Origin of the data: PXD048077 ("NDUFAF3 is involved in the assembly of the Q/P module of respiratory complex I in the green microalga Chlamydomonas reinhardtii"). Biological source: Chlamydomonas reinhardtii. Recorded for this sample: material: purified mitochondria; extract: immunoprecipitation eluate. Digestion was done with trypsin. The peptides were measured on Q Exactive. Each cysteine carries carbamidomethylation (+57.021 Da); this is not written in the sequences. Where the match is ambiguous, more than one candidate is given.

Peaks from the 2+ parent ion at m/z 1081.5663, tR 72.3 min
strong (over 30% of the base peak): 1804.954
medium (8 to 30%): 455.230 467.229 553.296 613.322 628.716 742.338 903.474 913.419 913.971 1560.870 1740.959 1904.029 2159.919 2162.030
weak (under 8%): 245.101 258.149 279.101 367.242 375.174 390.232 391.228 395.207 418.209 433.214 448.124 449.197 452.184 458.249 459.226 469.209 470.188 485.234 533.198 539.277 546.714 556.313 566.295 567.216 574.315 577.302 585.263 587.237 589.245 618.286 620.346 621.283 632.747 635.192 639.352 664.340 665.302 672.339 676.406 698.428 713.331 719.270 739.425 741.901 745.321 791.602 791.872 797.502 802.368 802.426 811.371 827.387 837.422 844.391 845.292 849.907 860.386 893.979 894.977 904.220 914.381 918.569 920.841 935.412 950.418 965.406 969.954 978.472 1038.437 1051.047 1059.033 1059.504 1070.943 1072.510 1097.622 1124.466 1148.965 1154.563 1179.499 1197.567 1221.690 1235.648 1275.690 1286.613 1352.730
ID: [Gln->pyro-Glu]-QFVPM[Oxidation]PIEQQTIVVYAATK
ID confidence: 0.90
Formula: C100H156N22O29S
Monoisotopic mass: 2161.1129 Da
Error: +2.4 ppm
Bonds covered: 8 of 18
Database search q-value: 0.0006
Order not shown by the fragments: Q1-F2, P6-E8, T11-V14, A16-K19
Peak annotations:
- 390.232: y4
- 455.230: b4
- 553.296: y5
- 893.979: y16-H2O(2+)
- 1197.567: b10
- 1221.690: y11
- 1560.870: y14
- 1740.959: y16-CH4SO
- 1804.954: y16
- 1904.029: y17